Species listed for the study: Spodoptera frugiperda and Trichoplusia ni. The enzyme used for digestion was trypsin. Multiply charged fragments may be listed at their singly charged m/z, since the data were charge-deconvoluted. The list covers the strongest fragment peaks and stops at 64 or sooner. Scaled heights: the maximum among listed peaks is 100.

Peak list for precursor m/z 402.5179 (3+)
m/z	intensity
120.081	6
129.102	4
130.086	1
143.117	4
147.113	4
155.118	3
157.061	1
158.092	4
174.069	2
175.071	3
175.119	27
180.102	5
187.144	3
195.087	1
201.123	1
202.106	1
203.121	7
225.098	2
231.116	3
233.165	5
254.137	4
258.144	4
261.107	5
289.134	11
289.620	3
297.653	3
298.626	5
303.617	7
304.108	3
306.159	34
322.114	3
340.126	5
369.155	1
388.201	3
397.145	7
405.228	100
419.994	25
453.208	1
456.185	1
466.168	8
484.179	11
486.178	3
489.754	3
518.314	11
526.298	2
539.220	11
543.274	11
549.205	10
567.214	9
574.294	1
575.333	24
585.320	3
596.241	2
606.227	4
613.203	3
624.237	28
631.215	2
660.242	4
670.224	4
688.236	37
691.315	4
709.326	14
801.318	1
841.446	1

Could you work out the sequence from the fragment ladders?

The neutral mass of the precursor (m/z 402.5179, 3+) is 1204.532 Da.

For the y series, read from the C-terminus and start from water plus a proton (19.018):
y1 175.119: +156.101 = R
y2 306.159: +131.040 = M
y3 405.228: +99.069 = V
y4 518.314: +113.086 = L/I
y5 575.333: +57.019 = G
Step from the last y ion to MH+: 630.21 = a gap (residues unknown)

Here is the b series, read from the N-terminus and starting from a proton (1.007):
b 340.126: +339.119 = a gap (residues unknown)
b 397.145: +57.019 = G
b 484.179: +87.034 = S
b 631.215: +147.036 = M(+15.99)
b 688.236: +57.021 = G
b 801.318: +113.082 = L/I
Remaining mass between the last b ion and MH+ - H2O: 386.21 = a gap (residues unknown)

What the steps support is [339.119]GSM(ox)GLVMR; they leave the rest open. Leu and Ile weigh the same, so both are written L.

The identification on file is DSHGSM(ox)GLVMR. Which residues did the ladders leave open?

339.119 Da is DSH, whose residues add up to 339.118.
Peptide mass: 1204.533 Da (calculated).

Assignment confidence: near certain
Fragment annotation:
158.092: y1-NH3
175.071: a2
175.119: y1
195.087: int(HG)
203.121: int(VM-CO)
225.098: int(SH)
231.116: int(VM)
289.134: y2-NH3
306.159: y2
322.114: b3-H2O
340.126: b3
369.155: a4
388.201: y3-NH3
397.145: b4
405.228: y3
456.185: a5
466.168: b5-H2O
484.179: b5
518.314: y4
567.214: b6-CH4SO
575.333: y5
613.203: b6-H2O
624.237: b7-CH4SO
631.215: b6
660.242: a7
670.224: b7-H2O
688.236: b7
801.318: b8